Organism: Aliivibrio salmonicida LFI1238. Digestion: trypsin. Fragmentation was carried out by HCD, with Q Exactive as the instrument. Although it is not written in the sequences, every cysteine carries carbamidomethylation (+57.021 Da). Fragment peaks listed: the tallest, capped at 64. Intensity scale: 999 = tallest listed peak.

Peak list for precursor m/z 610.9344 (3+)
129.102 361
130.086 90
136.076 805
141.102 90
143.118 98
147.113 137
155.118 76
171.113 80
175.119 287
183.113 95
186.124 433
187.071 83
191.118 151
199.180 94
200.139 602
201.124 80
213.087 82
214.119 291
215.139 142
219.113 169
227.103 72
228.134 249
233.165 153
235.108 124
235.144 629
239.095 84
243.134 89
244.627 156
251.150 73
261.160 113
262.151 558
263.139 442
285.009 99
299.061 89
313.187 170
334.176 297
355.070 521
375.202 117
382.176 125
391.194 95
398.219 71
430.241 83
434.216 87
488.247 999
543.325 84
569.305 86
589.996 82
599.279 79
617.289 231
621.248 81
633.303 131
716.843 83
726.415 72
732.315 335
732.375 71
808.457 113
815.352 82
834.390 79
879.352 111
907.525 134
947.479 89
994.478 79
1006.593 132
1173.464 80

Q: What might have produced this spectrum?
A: VYAFLGDGEM(+15.99)DEPESR
Conf.: 99%

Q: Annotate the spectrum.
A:
- 488.247: y4
- 136.076: imm(Y)
- 235.144: a2
- 262.151: y2
- 263.139: b2
- 732.315: y6
- 334.176: b3
- 175.119: y1
- 617.289: y5
- 219.113: internal-AF
- 244.627: y4++
- 233.165: internal-FL-CO
- 191.118: internal-AF-CO
- 382.176: internal-YAF
- 235.108: internal-YA
- 261.160: internal-FL
- 879.352: y7
- 143.118: internal-LG-CO
- 391.194: y3
- 187.071: internal-GE
- 815.352: y7-CH4SO
- 171.113: internal-LG
- 1173.464: y11-CH4SO
- 599.279: y5-H2O
- 227.103: internal-EP
Looks chimeric with: NVVVSLAYQVK [z=2] - y1 147.113, b2 214.119, b3 313.187, y7 808.457, y8 907.525, y9 1006.593